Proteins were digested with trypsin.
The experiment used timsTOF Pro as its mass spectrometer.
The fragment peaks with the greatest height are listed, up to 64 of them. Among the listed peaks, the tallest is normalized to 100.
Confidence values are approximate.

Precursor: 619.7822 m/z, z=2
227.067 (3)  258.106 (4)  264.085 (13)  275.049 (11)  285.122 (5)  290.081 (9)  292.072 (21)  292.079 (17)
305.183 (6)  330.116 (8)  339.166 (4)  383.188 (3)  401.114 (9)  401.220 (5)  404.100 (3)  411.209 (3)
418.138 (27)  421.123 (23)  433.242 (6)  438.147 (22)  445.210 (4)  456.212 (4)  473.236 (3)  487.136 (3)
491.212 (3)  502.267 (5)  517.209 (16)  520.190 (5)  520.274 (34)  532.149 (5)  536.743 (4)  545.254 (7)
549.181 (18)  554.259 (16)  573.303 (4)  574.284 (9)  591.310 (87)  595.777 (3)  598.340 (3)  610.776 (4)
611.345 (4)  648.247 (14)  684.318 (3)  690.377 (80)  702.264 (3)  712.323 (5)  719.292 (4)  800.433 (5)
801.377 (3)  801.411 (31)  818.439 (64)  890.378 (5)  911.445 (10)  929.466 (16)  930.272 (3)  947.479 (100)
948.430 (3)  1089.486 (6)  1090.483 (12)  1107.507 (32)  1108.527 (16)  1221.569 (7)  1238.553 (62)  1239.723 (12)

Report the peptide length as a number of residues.
11 residues.

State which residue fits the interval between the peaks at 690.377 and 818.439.
The match is glutamine (Q): gap 128.062, residue mass 128.059.

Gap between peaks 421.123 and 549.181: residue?
The gap amounts to 128.058; the matching residue is glutamine (Q) at residue mass 128.059.

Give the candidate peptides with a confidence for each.
MC(+57.02)EQVASQSAK
How sure: 99%

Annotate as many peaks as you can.
- EQ internal, 258.106
- a2, 264.085
- C(+57.02)E internal, 290.081
- b2, 292.079
- y3, 305.183
- C(+57.02)EQ internal, 418.138
- b3, 421.123
- y4, 433.242
- y5-H2O, 502.267
- C(+57.02)EQV internal, 517.209
- y5, 520.274
- b4-NH3, 532.149
- y10-H2O++, 545.254
- b4, 549.181
- y10++, 554.259
- y6-H2O, 573.303
- y6-NH3, 574.284
- y6, 591.310
- prec-H2O++, 610.776
- b5, 648.247
- y7, 690.377
- b6-NH3, 702.264
- b6, 719.292
- y8-H2O, 800.433
- y8-NH3, 801.411
- y8, 818.439
- y9-H2O, 929.466
- y9, 947.479
- y10-NH3, 1090.483
- y10, 1107.507
- prec, 1238.553

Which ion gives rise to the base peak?
At m/z 947.479 the ion is y9, which denotes the last 9 residues (EQVASQSAK), charge 1+.